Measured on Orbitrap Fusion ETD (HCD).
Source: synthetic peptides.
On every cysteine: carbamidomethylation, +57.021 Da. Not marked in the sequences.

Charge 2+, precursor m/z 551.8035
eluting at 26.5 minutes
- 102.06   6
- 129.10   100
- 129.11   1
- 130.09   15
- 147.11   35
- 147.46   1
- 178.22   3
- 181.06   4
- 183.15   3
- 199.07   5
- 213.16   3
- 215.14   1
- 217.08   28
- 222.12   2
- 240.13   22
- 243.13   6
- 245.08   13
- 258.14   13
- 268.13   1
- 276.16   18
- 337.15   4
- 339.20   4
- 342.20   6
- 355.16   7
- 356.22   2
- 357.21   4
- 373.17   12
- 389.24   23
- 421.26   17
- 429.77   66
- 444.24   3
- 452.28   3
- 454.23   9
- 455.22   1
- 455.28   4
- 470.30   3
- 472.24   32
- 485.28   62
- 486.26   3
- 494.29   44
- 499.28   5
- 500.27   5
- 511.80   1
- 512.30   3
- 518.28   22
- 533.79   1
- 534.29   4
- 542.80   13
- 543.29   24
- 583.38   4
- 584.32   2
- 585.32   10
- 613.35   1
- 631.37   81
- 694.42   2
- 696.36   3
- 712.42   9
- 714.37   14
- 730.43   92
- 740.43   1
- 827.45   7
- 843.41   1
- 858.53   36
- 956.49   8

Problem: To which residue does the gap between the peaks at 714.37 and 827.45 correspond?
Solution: Between the peaks lies a gap of 113.08, matching leucine or isoleucine (L/I), for which the residue mass is 113.08.

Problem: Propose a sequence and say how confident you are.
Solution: DEKVLELEK
Estimated confidence: 0.99

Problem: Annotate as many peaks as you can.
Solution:
147.11  y1
276.16  y2
389.24  y3
518.28  y4
631.37  y5
730.43  y6
858.53  y7
429.77  y7^2
494.29  y8^2
245.08  b2
373.17  b3
472.24  b4
585.32  b5
714.37  b6
827.45  b7
956.49  b8
129.10  y1-H2O
130.09  y1-NH3
258.14  y2-H2O
500.27  y4-H2O
613.35  y5-H2O
712.42  y6-H2O
421.26  y7-NH3^2
485.28  y8-H2O^2
355.16  b3-H2O
454.23  b4-H2O
696.36  b6-H2O
217.08  a2
444.24  a4
542.80  prec-H2O^2
543.29  prec-NH3^2
213.16  VL internal
215.14  LE-CO internal
243.13  LE internal
339.20  EKV-H2O internal
342.20  VLE internal
356.22  LEL internal
357.21  EKV internal
455.28  VLEL internal
470.30  EKVL internal
102.06  immonium E

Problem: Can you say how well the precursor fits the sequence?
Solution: The theoretical value, m/z 551.8032, yields a relative error of +0.6 ppm.

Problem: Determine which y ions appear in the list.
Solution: y1, y2, y3, y4, y5, y6, y7 and y8.

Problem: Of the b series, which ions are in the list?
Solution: b2, b3, b4, b5, b6, b7 and b8.